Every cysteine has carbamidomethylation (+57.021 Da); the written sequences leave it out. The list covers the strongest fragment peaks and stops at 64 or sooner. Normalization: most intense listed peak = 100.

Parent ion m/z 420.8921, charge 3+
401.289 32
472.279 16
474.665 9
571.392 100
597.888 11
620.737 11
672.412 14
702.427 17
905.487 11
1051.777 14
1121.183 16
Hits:
1. GAESDVMGLLLR	90%
Mods: none
Monoisotopic mass: 1259.6544 Da
Bonds covered: 3 of 11
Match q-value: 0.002
Fragment matches: [(401.29, "y3"), (571.39, "y5"), (702.43, "y6")]

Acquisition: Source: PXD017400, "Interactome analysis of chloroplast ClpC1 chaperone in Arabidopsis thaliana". Derived from Arabidopsis thaliana. Recorded for this sample: material: rosette leaf, StrepTactin affinity eluate. Enzyme: trypsin. Recorded on Q Exactive.